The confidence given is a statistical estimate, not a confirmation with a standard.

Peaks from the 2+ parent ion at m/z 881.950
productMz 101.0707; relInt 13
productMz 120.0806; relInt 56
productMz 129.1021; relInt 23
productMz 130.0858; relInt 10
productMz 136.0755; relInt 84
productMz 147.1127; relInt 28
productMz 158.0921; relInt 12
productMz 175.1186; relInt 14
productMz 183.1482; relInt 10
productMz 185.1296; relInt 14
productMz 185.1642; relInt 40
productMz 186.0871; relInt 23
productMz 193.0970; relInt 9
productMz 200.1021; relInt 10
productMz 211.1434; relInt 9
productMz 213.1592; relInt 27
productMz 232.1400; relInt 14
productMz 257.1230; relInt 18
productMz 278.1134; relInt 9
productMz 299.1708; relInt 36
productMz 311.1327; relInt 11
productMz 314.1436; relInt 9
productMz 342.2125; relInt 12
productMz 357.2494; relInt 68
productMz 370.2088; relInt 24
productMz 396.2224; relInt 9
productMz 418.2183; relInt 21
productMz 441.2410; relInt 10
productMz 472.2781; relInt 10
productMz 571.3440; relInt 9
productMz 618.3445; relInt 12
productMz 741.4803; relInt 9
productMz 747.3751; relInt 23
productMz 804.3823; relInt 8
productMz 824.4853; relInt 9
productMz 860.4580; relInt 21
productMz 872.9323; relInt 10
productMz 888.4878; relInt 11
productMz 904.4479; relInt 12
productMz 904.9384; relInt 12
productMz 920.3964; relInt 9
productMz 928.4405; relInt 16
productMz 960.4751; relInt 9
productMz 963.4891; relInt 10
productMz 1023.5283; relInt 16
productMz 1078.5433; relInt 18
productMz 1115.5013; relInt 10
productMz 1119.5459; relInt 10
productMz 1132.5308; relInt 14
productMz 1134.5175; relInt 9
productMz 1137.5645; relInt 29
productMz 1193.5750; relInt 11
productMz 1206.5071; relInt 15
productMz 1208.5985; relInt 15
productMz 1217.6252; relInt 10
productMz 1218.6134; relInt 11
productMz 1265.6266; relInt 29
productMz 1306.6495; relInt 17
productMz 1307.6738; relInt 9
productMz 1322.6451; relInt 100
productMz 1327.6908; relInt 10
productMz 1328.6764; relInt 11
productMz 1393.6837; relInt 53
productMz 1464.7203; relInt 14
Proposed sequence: LANAAGGANYIETVWGR
Match probability: 0.99
Modifications: none
Formula: C78H119N23O24
Calculated monoisotopic mass: 1761.8798 Da
Intensity explained: 52%
Taxon: Rhizobium johnstonii
Precursor neutral mass: 1761.885 Da
Order not shown by the fragments: L1-A2, E12-V14
Annotation: 175.1186 (y1); 232.1400 (y2); 418.2183 (y3); 747.3751 (y6); 860.4580 (y7); 1023.5283 (y8); 1137.5645 (y9); 1208.5985 (y10); 1265.6266 (y11); 1322.6451 (y12); 1393.6837 (y13); 1464.7203 (y14); 185.1296 (b2); 299.1708 (b3); 370.2088 (b4); 441.2410 (b5); 158.0921 (y1-NH3); 1119.5459 (y9-H2O); 342.2125 (a4); 872.9323 (parent-H2O++); 186.0871 (internal-AN); 200.1021 (internal-AAG); 257.1230 (internal-ANA); 278.1134 (internal-NY); 314.1436 (internal-NAAG); 136.0755 (imm Y)

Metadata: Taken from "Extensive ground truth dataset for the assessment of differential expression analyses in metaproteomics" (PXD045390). Peptides were produced with trypsin as the protease. The peptide ions were fragmented by HCD; the mass spectrometer was Orbitrap Exploris 480.